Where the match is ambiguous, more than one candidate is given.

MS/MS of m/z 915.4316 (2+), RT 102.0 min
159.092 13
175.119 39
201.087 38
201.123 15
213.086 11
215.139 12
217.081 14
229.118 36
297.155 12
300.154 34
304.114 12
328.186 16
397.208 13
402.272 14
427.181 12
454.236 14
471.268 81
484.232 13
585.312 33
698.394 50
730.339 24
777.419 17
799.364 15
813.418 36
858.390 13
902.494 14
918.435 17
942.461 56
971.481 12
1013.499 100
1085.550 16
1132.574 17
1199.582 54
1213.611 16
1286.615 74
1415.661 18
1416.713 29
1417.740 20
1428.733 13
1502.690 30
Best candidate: LDVSESWAEDLNPAQR (99%)
Mods: none | Calculated mass: 1828.8592 Da | Bond coverage: 12 of 15 | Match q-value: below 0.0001 | Organism: Ruegeria pomeroyi | Measured neutral mass: 1828.849 Da | Order not fixed by the main ion series: L1-D2, P13-Q15
Identified fragments: 175.119 y1, 471.268 y4, 585.312 y5, 698.394 y6, 813.418 y7, 942.461 y8, 1013.499 y9, 1199.582 y10, 1286.615 y11, 1415.661 y12, 1502.690 y13, 229.118 b2, 328.186 b3, 454.236 y4-NH3, 397.208 b4-H2O, 799.364 b7-H2O, 201.123 a2, 217.081 int. SE, 297.155 int. PAQ, 304.114 int. SES, 159.092 W immonium
Probably co-isolated: AEVIGNLTEGQTVDGVVK (2+, m/z 914.98): 201.087 b2, 300.154 b3, 402.272 y4, 902.494 y9, 1213.611 b12

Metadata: Species in the dataset: Alteromonas macleodii and Ruegeria pomeroyi DSS-3. The sample: strain: DSS-3; material: cells; medium: acetate. The proteins were cleaved with trypsin. The instrument was Orbitrap Fusion.